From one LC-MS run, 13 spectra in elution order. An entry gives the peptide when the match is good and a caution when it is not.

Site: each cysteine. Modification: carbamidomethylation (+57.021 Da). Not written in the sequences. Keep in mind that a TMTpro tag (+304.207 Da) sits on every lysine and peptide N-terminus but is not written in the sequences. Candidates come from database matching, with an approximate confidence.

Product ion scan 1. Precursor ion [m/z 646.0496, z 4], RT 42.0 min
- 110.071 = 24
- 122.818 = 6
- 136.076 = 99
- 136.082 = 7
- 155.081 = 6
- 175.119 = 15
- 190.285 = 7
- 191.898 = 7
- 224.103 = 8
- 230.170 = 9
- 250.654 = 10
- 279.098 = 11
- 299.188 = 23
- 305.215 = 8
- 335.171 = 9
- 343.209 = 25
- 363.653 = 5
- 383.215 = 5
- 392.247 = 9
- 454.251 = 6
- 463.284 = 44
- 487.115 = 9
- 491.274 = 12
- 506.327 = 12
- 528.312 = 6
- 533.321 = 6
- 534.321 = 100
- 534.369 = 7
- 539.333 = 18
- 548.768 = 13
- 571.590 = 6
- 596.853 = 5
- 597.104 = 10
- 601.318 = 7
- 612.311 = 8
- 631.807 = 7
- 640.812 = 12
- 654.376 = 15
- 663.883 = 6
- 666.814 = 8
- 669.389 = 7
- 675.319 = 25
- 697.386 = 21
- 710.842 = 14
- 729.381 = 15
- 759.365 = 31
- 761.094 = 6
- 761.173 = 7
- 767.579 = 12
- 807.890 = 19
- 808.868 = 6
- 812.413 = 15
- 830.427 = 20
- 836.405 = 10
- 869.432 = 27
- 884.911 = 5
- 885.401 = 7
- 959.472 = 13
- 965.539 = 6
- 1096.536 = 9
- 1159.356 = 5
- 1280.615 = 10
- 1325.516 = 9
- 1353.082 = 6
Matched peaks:
y1: 175.119
y3: 383.215
y4: 454.251
y5: 601.318
y7: 729.381
y8: 830.427
y9: 959.472
y10: 1096.536
y10²⁺: 548.768
y12: 1280.615
y12²⁺: 640.812
y16³⁺: 571.590
b1: 392.247
b2: 463.284
b3: 534.321
b4: 697.386
b5: 812.413
b6: 869.432
y12-H2O²⁺: 631.807
y13-H3PO4²⁺: 675.319
y14-H3PO4²⁺: 710.842
y15-H3PO4²⁺: 759.365
y16-H3PO4²⁺: 807.890
y17-H3PO4²⁺: 836.405
a3: 506.327
a4: 669.389
GP internal: 155.081
YN[Deamidated] internal: 279.098
Imm-H: 110.071
Imm-Y: 136.076
cleaved tag: 305.215
Peptide candidates:
- SAAYN[Deamidated]GPPAS[Phospho]PSHETGAFAHAR (prob. 0.90)
Theoretical neutral mass: 2580.1719 Da
Bond coverage: 15 of 21

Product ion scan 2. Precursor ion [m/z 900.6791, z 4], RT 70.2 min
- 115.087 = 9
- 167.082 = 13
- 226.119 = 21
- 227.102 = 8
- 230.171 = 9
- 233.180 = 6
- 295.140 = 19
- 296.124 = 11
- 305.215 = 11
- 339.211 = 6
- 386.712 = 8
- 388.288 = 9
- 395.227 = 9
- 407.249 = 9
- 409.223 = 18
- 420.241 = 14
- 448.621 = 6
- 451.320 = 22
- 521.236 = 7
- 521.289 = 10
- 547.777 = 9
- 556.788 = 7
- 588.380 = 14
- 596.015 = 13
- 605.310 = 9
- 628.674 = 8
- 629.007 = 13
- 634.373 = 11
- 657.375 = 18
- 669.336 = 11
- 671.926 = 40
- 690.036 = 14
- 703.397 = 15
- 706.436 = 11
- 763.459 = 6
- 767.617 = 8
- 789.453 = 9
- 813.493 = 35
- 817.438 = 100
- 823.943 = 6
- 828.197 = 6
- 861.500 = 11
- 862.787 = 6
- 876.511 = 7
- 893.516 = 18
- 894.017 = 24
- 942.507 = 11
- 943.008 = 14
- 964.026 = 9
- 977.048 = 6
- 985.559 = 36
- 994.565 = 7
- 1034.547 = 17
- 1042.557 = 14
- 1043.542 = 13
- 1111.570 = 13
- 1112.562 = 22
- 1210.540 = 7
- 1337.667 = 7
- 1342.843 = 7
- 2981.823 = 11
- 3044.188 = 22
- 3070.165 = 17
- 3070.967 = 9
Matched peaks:
y1: 451.320
y2: 588.380
y4: 813.493
y4²⁺: 407.249
y6: 1342.843
y6²⁺: 671.926
y10²⁺: 942.507
y10³⁺: 628.674
y12²⁺: 1034.547
y12³⁺: 690.036
b1: 420.241
b2: 521.289
b3: 634.373
y7-H3PO4²⁺: 706.436
y8-H3PO4²⁺: 763.459
y10-H3PO4²⁺: 893.516
y12-H3PO4²⁺: 985.559
b4-H3PO4: 703.397
b5-H3PO4: 817.438
b7-H3PO4: 1042.557
PQ internal: 226.119
cleaved tag: 305.215
y10³⁺ isotope: 629.007
y10-H3PO4²⁺ isotope: 894.017
y10²⁺ isotope: 943.008
Peptide candidates:
- DTLS[Phospho]NPQS[Phospho]PQPSPYNS[Phospho]PKPQHK (prob. 0.95)
Theoretical neutral mass: 3598.7081 Da
Bond coverage: 9 of 21

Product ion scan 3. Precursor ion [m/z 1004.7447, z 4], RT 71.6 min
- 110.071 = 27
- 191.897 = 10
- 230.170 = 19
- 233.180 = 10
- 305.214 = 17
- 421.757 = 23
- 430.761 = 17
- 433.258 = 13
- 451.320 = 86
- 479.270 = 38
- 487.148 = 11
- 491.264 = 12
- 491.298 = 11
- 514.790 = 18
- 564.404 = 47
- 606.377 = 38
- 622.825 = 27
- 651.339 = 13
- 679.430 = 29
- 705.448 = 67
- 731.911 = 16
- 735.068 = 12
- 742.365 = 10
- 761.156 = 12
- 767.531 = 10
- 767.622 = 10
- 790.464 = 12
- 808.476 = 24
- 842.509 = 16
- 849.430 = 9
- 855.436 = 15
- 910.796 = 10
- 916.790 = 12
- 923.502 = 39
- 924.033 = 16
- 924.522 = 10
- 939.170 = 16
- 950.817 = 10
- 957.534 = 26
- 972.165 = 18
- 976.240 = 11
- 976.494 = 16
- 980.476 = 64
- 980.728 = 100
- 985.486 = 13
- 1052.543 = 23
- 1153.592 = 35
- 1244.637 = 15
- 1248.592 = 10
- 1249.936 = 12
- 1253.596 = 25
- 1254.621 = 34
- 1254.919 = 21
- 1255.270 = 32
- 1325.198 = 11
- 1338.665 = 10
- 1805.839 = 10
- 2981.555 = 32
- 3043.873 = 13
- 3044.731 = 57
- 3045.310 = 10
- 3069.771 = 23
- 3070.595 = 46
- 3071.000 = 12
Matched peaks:
y1: 451.320
y2: 564.404
y3: 679.430
y4: 808.476
y5: 923.502
y6: 1052.543
y7: 1153.592
b3: 606.377
b4: 705.448
b5: 842.509
b5²⁺: 421.757
y4-H2O: 790.464
y9-NH3: 1338.665
Imm-H: 110.071
cleaved tag: 305.214
Peptide candidates:
- TTVVHNAT[Phospho]DGIKGSTESCNTTTEDEDLK (prob. 0.35)
- TTVVHNATDGIKGS[Phospho]TESCNTTTEDEDLK (prob. 0.20)
- TTVVHNATDGIKGSTES[Phospho]CNTTTEDEDLK (prob. 0.20)
- TTVVHNATDGIKGST[Phospho]ESCNTTTEDEDLK (prob. 0.10)
Positional isomers that this scan does not fully resolve.

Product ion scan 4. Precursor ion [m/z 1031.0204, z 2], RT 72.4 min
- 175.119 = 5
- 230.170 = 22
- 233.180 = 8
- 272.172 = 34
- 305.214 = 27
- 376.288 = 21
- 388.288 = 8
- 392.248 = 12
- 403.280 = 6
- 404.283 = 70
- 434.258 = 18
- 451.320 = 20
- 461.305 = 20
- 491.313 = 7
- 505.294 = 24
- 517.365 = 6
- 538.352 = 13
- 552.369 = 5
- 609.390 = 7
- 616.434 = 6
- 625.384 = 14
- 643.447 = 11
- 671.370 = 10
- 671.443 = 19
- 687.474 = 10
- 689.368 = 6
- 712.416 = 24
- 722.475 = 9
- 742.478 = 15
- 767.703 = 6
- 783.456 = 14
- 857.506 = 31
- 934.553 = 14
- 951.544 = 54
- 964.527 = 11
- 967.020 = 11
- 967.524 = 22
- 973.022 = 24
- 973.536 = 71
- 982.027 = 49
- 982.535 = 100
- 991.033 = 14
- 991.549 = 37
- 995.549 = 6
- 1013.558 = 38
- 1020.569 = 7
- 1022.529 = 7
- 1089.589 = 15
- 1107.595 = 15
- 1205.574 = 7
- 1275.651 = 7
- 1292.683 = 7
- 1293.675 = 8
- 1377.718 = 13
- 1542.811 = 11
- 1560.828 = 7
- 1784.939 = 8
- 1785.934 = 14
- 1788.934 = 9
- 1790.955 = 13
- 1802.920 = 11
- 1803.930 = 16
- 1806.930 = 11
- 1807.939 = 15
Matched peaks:
y1: 451.320
y2: 552.369
y3: 609.390
y4: 722.475
y6: 934.553
y9: 1292.683
b1: 434.258
b2: 505.294
y9-NH3: 1275.651
b4-H3PO4: 671.370
prec-H3PO4²⁺: 982.027
cleaved tag: 305.214
prec-H3PO4²⁺ isotope: 982.535
Peptide candidates:
- EAPS[Phospho]PTCPDLGTK (prob. 0.90)
Theoretical neutral mass: 2060.0147 Da
Bond coverage: 8 of 12

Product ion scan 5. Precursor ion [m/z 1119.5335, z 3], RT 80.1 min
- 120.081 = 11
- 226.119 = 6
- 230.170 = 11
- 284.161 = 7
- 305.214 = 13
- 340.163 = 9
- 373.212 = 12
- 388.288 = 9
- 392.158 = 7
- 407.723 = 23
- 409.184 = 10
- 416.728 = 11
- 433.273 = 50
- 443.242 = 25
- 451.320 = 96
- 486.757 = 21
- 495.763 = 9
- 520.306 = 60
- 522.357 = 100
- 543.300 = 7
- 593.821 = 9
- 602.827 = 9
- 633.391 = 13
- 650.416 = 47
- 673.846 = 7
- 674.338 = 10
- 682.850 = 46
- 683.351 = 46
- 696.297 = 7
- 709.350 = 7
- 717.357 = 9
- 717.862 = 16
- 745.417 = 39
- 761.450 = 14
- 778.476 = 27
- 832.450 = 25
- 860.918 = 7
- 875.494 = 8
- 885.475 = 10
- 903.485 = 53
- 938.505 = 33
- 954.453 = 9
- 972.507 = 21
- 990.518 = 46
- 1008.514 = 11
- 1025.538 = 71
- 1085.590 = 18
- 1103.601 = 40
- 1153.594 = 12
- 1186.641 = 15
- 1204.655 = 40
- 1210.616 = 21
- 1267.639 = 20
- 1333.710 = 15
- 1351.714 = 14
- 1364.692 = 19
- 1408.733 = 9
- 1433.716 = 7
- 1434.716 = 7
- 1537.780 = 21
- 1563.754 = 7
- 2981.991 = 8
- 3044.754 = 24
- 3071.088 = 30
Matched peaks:
y1: 451.320
y2: 522.357
y3: 650.416
y4: 778.476
y5: 938.505
y6: 1025.538
y7: 1153.594
y8: 1210.616
y9: 1267.639
y10: 1364.692
y10²⁺: 682.850
b1: 433.273
b2: 520.306
b4: 745.417
b5: 832.450
b6: 903.485
b7: 990.518
b8: 1103.601
b9: 1204.655
b10: 1351.714
b11: 1408.733
b12: 1537.780
y3-NH3: 633.391
y4-NH3: 761.450
y6-NH3: 1008.514
y10-H2O²⁺: 673.846
y10-NH3²⁺: 674.338
y11-H3PO4: 1433.716
y11-H3PO4²⁺: 717.357
y14-H3PO4²⁺: 860.918
b6-H2O: 885.475
b7-H2O: 972.507
b8-H2O: 1085.590
b9-H2O: 1186.641
b10-H2O: 1333.710
a6: 875.494
PQ internal: 226.119
PGGQ internal: 340.163
Imm-F: 120.081
cleaved tag: 305.214
y10²⁺ isotope: 683.351
y11-H3PO4²⁺ isotope: 717.862
y11-H3PO4 isotope: 1434.716
Peptide candidates:
- QSPQSASLTFGEGTES[Phospho]PGGQSCQQAK picked at isotope +1 (prob. 0.95)
Theoretical neutral mass: 3354.5685 Da
Bond coverage: 21 of 25

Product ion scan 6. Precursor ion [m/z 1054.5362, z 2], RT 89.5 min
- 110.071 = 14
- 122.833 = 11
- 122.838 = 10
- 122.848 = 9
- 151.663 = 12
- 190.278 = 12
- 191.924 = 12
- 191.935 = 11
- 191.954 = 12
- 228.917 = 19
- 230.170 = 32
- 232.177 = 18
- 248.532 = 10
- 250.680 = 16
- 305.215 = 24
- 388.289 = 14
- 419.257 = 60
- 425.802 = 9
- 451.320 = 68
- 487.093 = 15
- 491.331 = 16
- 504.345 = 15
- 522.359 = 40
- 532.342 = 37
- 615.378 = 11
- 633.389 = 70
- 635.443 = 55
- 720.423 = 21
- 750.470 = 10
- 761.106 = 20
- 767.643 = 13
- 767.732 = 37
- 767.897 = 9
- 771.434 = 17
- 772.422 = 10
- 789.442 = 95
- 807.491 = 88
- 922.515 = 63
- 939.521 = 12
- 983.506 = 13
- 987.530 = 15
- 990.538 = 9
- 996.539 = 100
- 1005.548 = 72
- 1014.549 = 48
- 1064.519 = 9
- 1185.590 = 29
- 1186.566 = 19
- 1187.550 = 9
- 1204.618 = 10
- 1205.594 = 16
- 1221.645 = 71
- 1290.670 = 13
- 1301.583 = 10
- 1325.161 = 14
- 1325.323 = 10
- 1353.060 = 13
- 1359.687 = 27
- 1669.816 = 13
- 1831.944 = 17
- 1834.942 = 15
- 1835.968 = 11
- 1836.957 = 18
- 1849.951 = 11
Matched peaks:
y1: 451.320
y2: 522.359
y3: 635.443
y4: 750.470
y5: 807.491
y6: 922.515
y9: 1221.645
b1: 419.257
b2: 532.342
b3: 633.389
b4: 720.423
b8: 1186.566
b9: 1301.583
y9-NH3: 1204.618
y10-H3PO4: 1290.670
b3-H2O: 615.378
b5-H3PO4: 789.442
a2: 504.345
prec-H3PO4²⁺: 1005.548
cleaved tag: 305.215
Peptide candidates:
- NLTSS[Phospho]PAMN[Deamidated]GDLAK (prob. 0.90)
Theoretical neutral mass: 2107.0518 Da
Bond coverage: 11 of 13

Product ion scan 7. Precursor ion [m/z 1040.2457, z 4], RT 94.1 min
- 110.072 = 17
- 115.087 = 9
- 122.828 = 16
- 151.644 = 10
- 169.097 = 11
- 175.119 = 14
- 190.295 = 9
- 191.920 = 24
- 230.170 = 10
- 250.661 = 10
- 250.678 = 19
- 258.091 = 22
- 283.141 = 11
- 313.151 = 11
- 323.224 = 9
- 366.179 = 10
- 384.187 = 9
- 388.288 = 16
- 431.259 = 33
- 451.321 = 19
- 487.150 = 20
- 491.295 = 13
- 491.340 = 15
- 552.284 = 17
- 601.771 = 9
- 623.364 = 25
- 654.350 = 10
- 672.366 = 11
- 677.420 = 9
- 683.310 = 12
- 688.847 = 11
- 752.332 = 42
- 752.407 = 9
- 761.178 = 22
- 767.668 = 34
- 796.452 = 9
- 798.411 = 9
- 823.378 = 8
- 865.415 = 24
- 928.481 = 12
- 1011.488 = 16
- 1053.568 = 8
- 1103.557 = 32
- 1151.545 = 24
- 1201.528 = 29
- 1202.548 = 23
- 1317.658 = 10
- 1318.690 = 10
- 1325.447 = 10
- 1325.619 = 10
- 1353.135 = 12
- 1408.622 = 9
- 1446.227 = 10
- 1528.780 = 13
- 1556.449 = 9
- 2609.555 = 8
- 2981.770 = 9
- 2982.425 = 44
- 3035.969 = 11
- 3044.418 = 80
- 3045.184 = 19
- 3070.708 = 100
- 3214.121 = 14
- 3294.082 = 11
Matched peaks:
y1: 175.119
y5: 623.364
y10: 1201.528
y25²⁺: 1317.658
b4: 683.310
b7: 1011.488
y10-H3PO4: 1103.557
y10-H3PO4²⁺: 552.284
y14-H3PO4: 1528.780
b2-H3PO4: 431.259
b5-H3PO4: 672.366
b5-H2O: 752.332
b6-H2O: 865.415
b9-H2O: 1151.545
b11-H2O: 1408.622
GPQ internal: 283.141
PSQ internal: 313.151
QGTP internal: 384.187
Imm-H: 110.072
Peptide candidates:
- GS[Phospho]PGSIQGTPCPGTQLGPQPAASPSQLPADQS[Phospho]PHTLR picked at isotope +1 (prob. 0.45)
- GS[Phospho]PGSIQGTPCPGTQ[Deamidated]LGPQPAASPSQLPADQS[Phospho]PHTLR (prob. 0.25)
- GS[Phospho]PGSIQGTPCPGTQLGPQ[Deamidated]PAASPSQLPADQS[Phospho]PHTLR (prob. 0.20)
Either deamidation, or the instrument picked a heavier isotope.

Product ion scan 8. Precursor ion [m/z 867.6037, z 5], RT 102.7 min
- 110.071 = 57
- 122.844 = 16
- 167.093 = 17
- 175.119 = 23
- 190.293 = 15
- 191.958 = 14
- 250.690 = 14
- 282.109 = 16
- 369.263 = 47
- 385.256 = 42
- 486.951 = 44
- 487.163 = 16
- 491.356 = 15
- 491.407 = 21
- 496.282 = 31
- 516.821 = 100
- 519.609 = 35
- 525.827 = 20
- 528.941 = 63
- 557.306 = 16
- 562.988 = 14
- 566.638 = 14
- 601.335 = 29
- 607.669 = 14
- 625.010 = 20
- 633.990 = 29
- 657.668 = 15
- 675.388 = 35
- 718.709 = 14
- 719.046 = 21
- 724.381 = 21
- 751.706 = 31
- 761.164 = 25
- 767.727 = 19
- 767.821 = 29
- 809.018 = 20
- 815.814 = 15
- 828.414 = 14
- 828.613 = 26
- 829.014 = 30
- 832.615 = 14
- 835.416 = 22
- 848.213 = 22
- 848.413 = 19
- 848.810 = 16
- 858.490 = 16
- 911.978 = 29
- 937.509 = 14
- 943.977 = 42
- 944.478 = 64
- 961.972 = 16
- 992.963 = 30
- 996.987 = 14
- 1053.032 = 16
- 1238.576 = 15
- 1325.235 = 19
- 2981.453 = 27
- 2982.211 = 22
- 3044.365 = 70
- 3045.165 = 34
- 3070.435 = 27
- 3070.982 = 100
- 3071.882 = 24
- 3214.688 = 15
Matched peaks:
y1: 175.119
y3: 385.256
y17²⁺: 992.963
b1²⁺: 369.263
b7²⁺: 724.381
b8³⁺: 528.941
b9³⁺: 566.638
b11³⁺: 633.990
b12³⁺: 657.668
y8-H3PO4: 858.490
y17-H3PO4²⁺: 943.977
b4-H3PO4²⁺: 516.821
b7-H3PO4²⁺: 675.388
Imm-H: 110.071
y17-H3PO4²⁺ isotope: 944.478
Peptide candidates:
- KPES[Phospho]PYGHLSDAPDS[Phospho]PRPVM[Oxidation]TSEDSGLFS[Phospho]PIR (prob. 0.70)
- KPES[Phospho]PYGHLSDAPDS[Phospho]PRPVM[Oxidation]TSEDS[Phospho]GLFSPIR (prob. 0.15)
Positional isomers that this scan does not fully resolve.

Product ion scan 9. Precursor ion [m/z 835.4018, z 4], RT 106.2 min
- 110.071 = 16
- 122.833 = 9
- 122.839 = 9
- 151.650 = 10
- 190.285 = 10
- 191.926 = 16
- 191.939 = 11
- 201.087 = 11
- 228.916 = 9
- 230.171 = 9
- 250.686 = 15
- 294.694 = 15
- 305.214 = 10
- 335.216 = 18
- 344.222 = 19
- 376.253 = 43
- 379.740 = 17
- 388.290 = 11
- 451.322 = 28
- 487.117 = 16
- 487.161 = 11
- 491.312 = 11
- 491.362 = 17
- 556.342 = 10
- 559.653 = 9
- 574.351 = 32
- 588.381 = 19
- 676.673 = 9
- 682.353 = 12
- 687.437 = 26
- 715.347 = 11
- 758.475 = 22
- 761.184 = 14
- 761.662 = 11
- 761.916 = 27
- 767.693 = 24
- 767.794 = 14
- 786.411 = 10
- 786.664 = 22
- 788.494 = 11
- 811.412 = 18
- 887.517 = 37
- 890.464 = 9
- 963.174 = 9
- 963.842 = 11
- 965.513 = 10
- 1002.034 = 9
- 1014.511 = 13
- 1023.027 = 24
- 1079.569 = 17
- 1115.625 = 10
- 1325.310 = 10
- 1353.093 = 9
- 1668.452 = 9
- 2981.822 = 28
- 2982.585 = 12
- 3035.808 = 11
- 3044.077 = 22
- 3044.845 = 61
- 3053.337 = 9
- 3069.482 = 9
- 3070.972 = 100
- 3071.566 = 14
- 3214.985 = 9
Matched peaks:
y1: 451.322
y2: 588.381
y2²⁺: 294.694
y4: 788.494
b1: 376.253
b3: 574.351
b4: 687.437
b5: 758.475
b6: 887.517
b8: 1115.625
b3-H2O: 556.342
Imm-H: 110.071
cleaved tag: 305.214
Peptide candidates:
- APTLAELDS[Phospho]S[Phospho]DS[Phospho]EEEKSLHK (prob. 0.75)

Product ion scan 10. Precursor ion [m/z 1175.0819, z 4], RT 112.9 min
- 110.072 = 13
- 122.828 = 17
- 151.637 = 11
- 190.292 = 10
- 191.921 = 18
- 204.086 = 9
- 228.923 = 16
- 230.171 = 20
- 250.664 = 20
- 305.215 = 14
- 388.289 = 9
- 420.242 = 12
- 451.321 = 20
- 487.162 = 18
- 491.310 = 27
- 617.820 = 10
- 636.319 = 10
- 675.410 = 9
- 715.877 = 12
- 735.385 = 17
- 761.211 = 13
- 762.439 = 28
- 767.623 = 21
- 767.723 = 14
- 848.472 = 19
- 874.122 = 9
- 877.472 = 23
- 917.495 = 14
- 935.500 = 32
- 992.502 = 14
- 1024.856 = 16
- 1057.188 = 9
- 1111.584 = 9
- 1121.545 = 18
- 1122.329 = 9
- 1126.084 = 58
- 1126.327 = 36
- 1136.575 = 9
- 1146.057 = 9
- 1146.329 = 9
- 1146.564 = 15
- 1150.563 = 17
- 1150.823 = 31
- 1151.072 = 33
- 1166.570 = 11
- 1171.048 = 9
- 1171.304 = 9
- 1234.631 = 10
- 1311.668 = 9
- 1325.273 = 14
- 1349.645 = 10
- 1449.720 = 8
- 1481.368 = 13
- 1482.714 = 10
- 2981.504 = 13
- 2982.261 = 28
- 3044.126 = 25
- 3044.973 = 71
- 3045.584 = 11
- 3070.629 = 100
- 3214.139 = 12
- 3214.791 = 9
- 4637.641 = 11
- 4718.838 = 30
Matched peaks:
y1: 451.321
y3: 675.410
y4: 762.439
y5: 877.472
y6: 992.502
y7: 1121.545
y8²⁺: 617.820
y10²⁺: 715.877
b1: 420.242
b3: 636.319
b4: 735.385
b5: 848.472
b6: 935.500
b9: 1234.631
b10: 1349.645
b6-H2O: 917.495
prec-H3PO4⁴⁺: 1150.563
Imm-H: 110.072
cleaved tag: 305.215
prec-H3PO4⁴⁺ isotope: 1150.823
prec-H3PO4⁴⁺ 2nd isotope: 1151.072
Peptide candidates:
- DSEVLSPMADES[Phospho]LAVS[Phospho]HKDSLEASPVLEDN[Deamidated]SSHK (prob. 0.90)
Theoretical neutral mass: 4696.2326 Da
Bond coverage: 15 of 33

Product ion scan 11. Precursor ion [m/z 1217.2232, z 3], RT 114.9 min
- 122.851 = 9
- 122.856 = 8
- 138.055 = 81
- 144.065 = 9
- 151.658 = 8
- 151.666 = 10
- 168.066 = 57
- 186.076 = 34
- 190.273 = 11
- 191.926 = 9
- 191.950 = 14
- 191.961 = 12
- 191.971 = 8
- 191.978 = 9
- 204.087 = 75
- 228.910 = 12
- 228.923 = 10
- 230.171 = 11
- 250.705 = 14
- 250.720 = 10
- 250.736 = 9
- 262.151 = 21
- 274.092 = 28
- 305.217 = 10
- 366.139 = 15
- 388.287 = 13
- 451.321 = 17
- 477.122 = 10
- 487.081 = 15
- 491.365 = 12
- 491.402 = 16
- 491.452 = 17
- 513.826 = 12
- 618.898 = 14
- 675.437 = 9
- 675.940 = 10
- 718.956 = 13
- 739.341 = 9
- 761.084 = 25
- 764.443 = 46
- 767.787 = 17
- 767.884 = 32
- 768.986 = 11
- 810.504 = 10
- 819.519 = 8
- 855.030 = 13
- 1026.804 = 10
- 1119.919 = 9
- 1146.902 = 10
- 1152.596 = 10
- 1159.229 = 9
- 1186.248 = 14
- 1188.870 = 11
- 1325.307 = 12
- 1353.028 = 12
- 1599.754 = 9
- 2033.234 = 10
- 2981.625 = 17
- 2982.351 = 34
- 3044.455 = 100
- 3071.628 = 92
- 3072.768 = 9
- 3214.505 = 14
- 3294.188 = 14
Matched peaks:
y2: 262.151
y6: 739.341
b4²⁺: 513.826
b6²⁺: 618.898
b7²⁺: 675.437
b8²⁺: 718.956
b21: 2982.351
b10-NH3²⁺: 810.504
cleaved tag: 305.217
b7²⁺ isotope: 675.940
Peptide candidates:
- TTSKPLISVTAQS[Phospho]S[Phospho]TES[Phospho]TQDAYQDSR (prob. 0.15)
- TTSKPLISVT[Phospho]AQS[Phospho]STES[Phospho]TQDAYQDSR (prob. 0.10)
- TTSKPLISVTAQS[Phospho]S[Phospho]TEST[Phospho]QDAYQDSR (prob. 0.10)
- TTSKPLISVT[Phospho]AQSS[Phospho]TES[Phospho]TQDAYQDSR (prob. 0.10)
Positional isomers that this scan does not fully resolve.

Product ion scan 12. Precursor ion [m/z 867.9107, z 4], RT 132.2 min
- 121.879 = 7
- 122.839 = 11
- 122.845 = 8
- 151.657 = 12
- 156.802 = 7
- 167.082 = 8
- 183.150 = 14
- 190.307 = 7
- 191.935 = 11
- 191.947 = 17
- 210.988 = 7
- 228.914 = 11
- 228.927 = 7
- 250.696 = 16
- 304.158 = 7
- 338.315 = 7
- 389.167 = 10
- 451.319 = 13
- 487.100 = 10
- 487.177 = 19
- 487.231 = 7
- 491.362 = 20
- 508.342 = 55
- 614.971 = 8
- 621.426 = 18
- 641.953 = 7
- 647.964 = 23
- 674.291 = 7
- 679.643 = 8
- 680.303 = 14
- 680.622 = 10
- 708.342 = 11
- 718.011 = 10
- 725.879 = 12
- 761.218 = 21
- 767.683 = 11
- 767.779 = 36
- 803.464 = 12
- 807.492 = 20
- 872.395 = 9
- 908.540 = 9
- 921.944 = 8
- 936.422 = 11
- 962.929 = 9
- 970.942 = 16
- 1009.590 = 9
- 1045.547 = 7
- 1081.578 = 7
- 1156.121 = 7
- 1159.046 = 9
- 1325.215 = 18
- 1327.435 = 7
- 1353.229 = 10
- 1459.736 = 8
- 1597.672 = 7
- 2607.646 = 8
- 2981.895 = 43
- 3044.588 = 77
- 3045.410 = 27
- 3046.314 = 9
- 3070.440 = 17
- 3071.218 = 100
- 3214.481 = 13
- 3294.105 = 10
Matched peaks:
y1: 451.319
y2: 508.342
y3: 621.426
y5: 807.492
y6: 908.540
y7: 1009.590
b6: 803.464
b11²⁺: 725.879
b14-H3PO4²⁺: 872.395
b15-H3PO4²⁺: 936.422
Peptide candidates:
- ALGAADLMEHHS[Phospho]GS[Phospho]QS[Phospho]PLLTTGELGK (prob. 0.85)
Theoretical neutral mass: 3467.6096 Da
Bond coverage: 8 of 25

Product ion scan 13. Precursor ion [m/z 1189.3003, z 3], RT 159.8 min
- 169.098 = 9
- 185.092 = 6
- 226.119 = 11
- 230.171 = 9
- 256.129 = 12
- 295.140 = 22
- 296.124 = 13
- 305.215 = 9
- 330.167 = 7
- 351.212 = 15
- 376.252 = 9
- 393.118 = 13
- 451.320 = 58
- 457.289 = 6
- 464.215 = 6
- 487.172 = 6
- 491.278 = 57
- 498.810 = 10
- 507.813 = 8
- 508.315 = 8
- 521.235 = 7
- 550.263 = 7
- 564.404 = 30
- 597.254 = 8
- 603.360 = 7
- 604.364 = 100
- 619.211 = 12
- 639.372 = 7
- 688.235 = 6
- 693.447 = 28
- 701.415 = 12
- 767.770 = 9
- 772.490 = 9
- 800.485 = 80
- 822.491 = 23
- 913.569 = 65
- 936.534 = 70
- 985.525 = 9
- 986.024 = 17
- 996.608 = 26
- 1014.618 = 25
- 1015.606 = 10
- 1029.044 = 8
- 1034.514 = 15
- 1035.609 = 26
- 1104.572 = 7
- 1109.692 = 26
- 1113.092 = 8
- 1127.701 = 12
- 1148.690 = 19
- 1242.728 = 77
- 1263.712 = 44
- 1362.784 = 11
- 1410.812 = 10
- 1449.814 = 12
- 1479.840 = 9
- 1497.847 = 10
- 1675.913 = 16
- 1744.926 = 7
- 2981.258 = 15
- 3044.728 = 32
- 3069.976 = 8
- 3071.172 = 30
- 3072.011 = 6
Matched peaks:
y1: 451.320
y2: 564.404
y3: 693.447
y4: 822.491
y5: 936.534
y6: 1035.609
y7: 1148.690
y8: 1263.712
y9: 1362.784
y10: 1449.814
y12: 1675.913
y15²⁺: 1034.514
b1: 376.252
b2: 491.278
b3: 604.364
b4: 701.415
b5: 800.485
b6: 913.569
b7: 1014.618
b8: 1127.701
b9: 1242.728
b11: 1410.812
b12: 1497.847
y13-H3PO4: 1744.926
y15-H3PO4²⁺: 985.525
y16-H3PO4²⁺: 1029.044
y18-H3PO4²⁺: 1113.092
b7-H2O: 996.608
b8-H2O: 1109.692
b12-H2O: 1479.840
a5: 772.490
PA internal: 169.098
SP internal: 185.092
PQ internal: 226.119
PAS internal: 256.129
TID internal: 330.167
PQS[Phospho] internal: 393.118
PQS[Phospho]PE internal: 619.211
PVITID internal: 639.372
cleaved tag: 305.215
y15-H3PO4²⁺ isotope: 986.024
Peptide candidates:
- ADLPVITIDPASPQS[Phospho]PESVDLVNEELK picked at isotope +1 (prob. 0.99)
Theoretical neutral mass: 3563.8509 Da
Bond coverage: 22 of 26

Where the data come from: The sample analysed here came from Mus musculus. The study characterises knock-in mice carrying a human autism-linked Dyrk1a frameshift mutation (I48K) and tests whether early chronic lithium treatment rescues their phenotypes. Whole-brain phospho-proteomes were compared between wild-type and mutant mice, vehicle- or lithium-treated, at postnatal day 21. Only two fraction runs are deposited, so each run likely holds several conditions. Whole brains snap-frozen, trypsin-digested, fractionated by solid-phase extraction; phosphopeptides enriched by site-specific antibody immunoaffinity (protein A beads); LC-MS/MS on Orbitrap Fusion. Recorded for this sample: material: whole brain; time: postnatal day 21; extract: phosphopeptide immunoaffinity enrichment. Digestion enzyme: trypsin. For these measurements the instrument was Orbitrap Fusion and fragmentation was done by HCD.